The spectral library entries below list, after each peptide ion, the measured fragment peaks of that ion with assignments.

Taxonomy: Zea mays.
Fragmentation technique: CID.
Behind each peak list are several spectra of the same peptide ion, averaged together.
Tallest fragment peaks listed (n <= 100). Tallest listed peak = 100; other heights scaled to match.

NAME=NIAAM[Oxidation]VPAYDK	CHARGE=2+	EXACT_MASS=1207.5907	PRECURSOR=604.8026
n	Product m/z	height	Annotation
1	200.135	16.5	a(2)
2	228.132	7.2	b(2)
3	262.136	3.4	y(2)
4	290.108	3.5	int. AAM[Oxidation]
5	299.166	5.2	b(3)
6	370.202	8.7	b(4)
7	389.176	5.3	int. AAM[Oxidation]V
8	425.195	6.5	y(3)
9	447.178	8.8	int. PAYD
10	465.189	2.1
11	496.233	10.6	y(4)
12	517.234	4.9	b(5)
13	535.279	7.7
14	547.771	4.6	y(10)(2+)
15	552.763	8.0
16	557.263	5.2
17	572.797	5.2	prec-CH4SO(2+)
18	575.274	5.6	y(5)-H2O
19	593.284	79.3	y(5)
20	616.301	7.3	b(6)
21	646.307	22.0
22	648.383	8.4
23	665.310	3.0
24	692.350	27.4	y(6)
25	775.344	20.1
26	775.391	5.3	y(7)-CH4SO
27	785.374	24.1
28	810.336	11.9
29	839.385	27.3	y(7)
30	846.380	19.2
31	846.426	11.1	y(8)-CH4SO
32	898.449	13.6
33	910.421	52.9	y(8)
34	911.408	36.3
35	917.456	29.1	y(9)-CH4SO
36	920.407	5.4
37	932.532	6.5
38	981.456	100.0	y(9)
39	991.438	5.7
40	1010.452	11.0
41	1033.575	4.7
42	1104.527	8.6
43	1111.500	5.2
Confidence: high

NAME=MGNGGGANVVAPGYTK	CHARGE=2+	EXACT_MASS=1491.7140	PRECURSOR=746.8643
n	Product m/z	height	Annotation
1	200.140	19.4
2	203.116	29.7
3	235.106	19.2
4	248.134	20.2
5	289.135	14.4
6	307.142	27.2
7	337.196	18.5
8	360.136	15.0	b(4)
9	369.169	64.4
10	376.188	13.5
11	391.150	14.7
12	392.143	14.0
13	403.160	14.4
14	425.132	14.2
15	431.151	19.2
16	450.217	19.2
17	453.201	18.7
18	468.240	12.8	y(4)
19	474.171	13.1	b(6)
20	529.184	13.0
21	539.255	16.0
22	542.242	20.1
23	542.763	13.9
24	545.204	26.6	b(7)
25	565.294	84.6	y(5)
26	570.259	14.9
27	571.705	17.1
28	578.258	15.4
29	580.274	17.0
30	600.827	14.9
31	608.166	13.3
32	619.308	21.9	y(6)-NH3
33	622.284	13.0
34	625.807	15.6
35	626.826	21.3
36	627.280	14.5
37	631.242	20.1
38	631.309	13.9
39	631.737	38.9
40	636.324	57.2	y(6)
41	637.337	40.9	y(6) M+1
42	637.799	14.0
43	638.301	23.3
44	638.820	18.0
45	642.261	14.5
46	643.227	29.6
47	646.314	16.1
48	648.305	16.7
49	652.297	18.2
50	653.328	21.9
51	654.318	21.7
52	656.243	18.5
53	656.318	17.0
54	659.248	35.3	b(8)
55	671.314	17.0
56	681.342	15.7	y(15)(2+)
57	681.799	18.0
58	686.328	26.6
59	690.879	13.4
60	691.273	13.8
61	695.328	82.4
62	695.837	94.0
63	696.264	12.9
64	699.326	21.7
65	715.596	14.4
66	735.393	100.0	y(7)
67	737.312	41.8
68	738.354	36.5	prec-NH3(2+)
69	738.844	26.8	prec-NH3(2+) M+1
70	738.906	18.1
71	740.306	29.9	b(9)-H2O
72	758.315	23.4	b(9)
73	772.314	18.6
74	785.709	13.4
75	791.278	16.6
76	806.340	17.7
77	807.819	15.7
78	817.466	14.1
79	835.458	14.0
80	856.871	15.7
81	857.386	17.7	b(10)
82	858.375	14.5	b(10) M+1
83	911.403	14.6	b(11)-NH3
84	922.338	13.0
85	928.417	54.9	b(11)
86	929.433	15.6	b(11) M+1
87	941.463	13.0
88	948.507	33.4	y(9)
89	992.449	15.6
90	1044.438	23.3
91	1100.443	22.5
92	1101.445	33.6
93	1125.557	43.1
94	1126.552	47.9
95	1134.608	17.1
96	1187.532	14.7
97	1213.530	14.1
98	1260.464	25.5
99	1261.466	37.4
100	1264.482	23.7
Confidence: high

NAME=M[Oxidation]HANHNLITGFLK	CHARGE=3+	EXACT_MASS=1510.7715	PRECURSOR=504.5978
n	Product m/z	height	Annotation
1	288.125	14.3	int. TGF-H2O
2	306.142	36.8	int. TGF
3	361.138	55.5	b(6)(2+)
4	403.687	12.4
5	417.680	55.7	b(7)(2+)
6	419.706	8.4
7	451.710	28.9
8	456.245	13.0
9	464.282	47.2	y(4)
10	470.174	32.2	b(4)
11	474.253	15.8
12	477.582	15.5
13	494.294	11.2
14	522.276	8.1
15	526.215	13.1
16	543.234	21.5	b(5)-CH4SO
17	544.245	9.9	b(10)-H2O(2+)
18	547.315	8.9	y(5)-H2O
19	553.256	45.6	b(10)(2+)
20	558.250	12.3
21	565.328	100.0	y(5)
22	579.320	22.3
23	601.307	9.6
24	607.231	28.6	b(5)
25	614.832	18.1
26	626.328	10.3
27	634.328	13.2
28	678.410	80.8	y(6)
29	721.270	32.3	b(6)
30	747.421	17.6
31	791.497	64.7	y(7)
32	801.479	9.7
33	803.477	12.8
34	834.354	25.4	b(7)
35	853.354	9.5
36	905.528	24.3	y(8)
37	1105.510	13.2	b(10)
Confidence: high